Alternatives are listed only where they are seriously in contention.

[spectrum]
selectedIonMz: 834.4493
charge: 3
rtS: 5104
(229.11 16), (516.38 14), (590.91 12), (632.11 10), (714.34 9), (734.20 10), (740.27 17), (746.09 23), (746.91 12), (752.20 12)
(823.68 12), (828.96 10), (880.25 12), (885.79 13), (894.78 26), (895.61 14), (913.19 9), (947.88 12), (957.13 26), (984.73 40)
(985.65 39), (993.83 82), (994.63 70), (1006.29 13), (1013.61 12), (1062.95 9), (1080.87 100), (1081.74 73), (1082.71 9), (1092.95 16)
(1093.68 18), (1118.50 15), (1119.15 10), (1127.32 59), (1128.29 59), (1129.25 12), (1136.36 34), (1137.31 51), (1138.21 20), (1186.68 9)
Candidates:
- EVLPASPRPDQSRPTGVPTPTSVL (fairly high, 90%)
Modified residues: none
Theoretical neutral mass: 2500.3286 Da
Error: -1.0 ppm
Intensity explained: 45%
Bonds covered: 7 of 23
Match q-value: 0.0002
Source protein: Ankyrin repeat domain-containing protein 11 (ANKRD11, Q6UB99)
Position in protein: 1687-1710
Organism: Homo sapiens
Order not shown by the fragments: P4-V17, P18-T19, P20-T21, V23-L24
Peak assignments:
- b2, 229.11
- y5, 516.38
- y7, 714.34
- b17^2, 894.78
- b19-H2O^2, 984.73
- b19^2, 993.83
- y21^2, 1080.87
- b21^2, 1092.95
- b22-H2O^2, 1127.32
- b22^2, 1136.36
- y22^2, 1137.31
- y23^2, 1186.68

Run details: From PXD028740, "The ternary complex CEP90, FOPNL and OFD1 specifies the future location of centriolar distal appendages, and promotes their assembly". Origin (species): Homo sapiens. BioID proximity labelling with FOPNL as bait was used to find proteins near the centrosomal pool of FOPNL in human cells. Centrosome-nucleus complexes from Flp-In HEK293 cells expressing myc-BirA-FOPNL or myc-BirA alone were purified on streptavidin and analysed by label-free LC-MS/MS, with 2 and 3 replicates respectively. The sample: strain: HEK293 Flp-In T-REx; material: centrosome-nucleus complexes; extract: streptavidin pull-down (BioID). Cleaved with trypsin. Setup: Orbitrap Fusion, CID. The fragment scans are low resolution (about ±0.5 m/z).